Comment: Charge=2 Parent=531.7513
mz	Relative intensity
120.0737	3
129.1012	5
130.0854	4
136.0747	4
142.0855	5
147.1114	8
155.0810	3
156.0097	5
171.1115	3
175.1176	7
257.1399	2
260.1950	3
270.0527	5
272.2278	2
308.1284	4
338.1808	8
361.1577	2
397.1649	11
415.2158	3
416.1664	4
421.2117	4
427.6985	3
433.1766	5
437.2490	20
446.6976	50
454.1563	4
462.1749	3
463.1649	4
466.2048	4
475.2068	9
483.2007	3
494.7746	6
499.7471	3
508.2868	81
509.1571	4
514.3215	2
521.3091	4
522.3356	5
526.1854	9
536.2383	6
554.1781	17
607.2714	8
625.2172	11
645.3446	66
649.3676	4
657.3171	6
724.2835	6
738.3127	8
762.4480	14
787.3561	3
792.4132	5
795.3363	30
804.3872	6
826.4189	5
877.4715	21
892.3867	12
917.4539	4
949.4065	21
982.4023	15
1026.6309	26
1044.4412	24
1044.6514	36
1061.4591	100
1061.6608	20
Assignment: LGPGMADIC[+58.0055]K (0.90)
Protein: Prosaposin (PSAP, P07602); Protein positions: 233-242; Taxon: Homo sapiens
Labelled peaks: y1 147.1114 | y2 308.1284 | y3 421.2117 | y4 536.2383 | y5 607.2714 | y6 738.3127 | y7 795.3363 | y8 892.3867 | y8²⁺ 446.6976 | y9 949.4065 | y9²⁺ 475.2068 | b2 171.1115 | y1-H2O 129.1012 | y1-NH3 130.0854 | y9-H2O²⁺ 466.2048

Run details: Organism: Homo sapiens. Sample conditions: material: kidney matrix stone; clinical group: nephrolithiasis; extract: guanidine HCl/EDTA protein extract, tryptic digest. Digestion: trypsin. The instrument was Orbitrap Fusion.